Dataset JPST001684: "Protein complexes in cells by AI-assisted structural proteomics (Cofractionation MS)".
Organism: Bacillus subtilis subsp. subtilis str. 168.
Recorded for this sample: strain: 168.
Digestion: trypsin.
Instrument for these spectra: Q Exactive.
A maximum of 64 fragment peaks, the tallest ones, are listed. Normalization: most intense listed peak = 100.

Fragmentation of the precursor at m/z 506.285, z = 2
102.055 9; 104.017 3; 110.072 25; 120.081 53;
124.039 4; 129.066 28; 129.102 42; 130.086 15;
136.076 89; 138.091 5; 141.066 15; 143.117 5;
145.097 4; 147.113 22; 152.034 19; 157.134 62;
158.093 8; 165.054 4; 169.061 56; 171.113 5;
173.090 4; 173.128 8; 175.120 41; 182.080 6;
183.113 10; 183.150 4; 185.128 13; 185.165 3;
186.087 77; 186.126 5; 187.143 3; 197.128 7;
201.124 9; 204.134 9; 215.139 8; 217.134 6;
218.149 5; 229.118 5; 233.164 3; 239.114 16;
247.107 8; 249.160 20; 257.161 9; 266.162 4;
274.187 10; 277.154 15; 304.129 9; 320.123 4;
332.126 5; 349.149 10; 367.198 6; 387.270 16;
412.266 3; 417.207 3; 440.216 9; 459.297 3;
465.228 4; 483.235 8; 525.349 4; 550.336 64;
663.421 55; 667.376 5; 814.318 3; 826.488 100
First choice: GQYLYLVR 99%
PTMs: none | Chemical formula: C48H74N12O12 | Calculated mass: 1010.5549 Da | Explained intensity: 54% | Cleavages seen: 6 of 7 | From protein: Uncharacterized HTH-type transcriptional regulator YybA (yybA, P37503) | Residues the ladder does not order: G1-Q2
Peak annotations: imm. Y 136.076, a2 158.093, b2-NH3 169.061, y1 175.120, b2 186.087, internal YL-CO 249.160, y2-NH3 257.161, y2 274.187, internal YL 277.154, b3-NH3 332.126, b3 349.149, y3 387.270, internal YLY 440.216, y4 550.336, y5 663.421, y6 826.488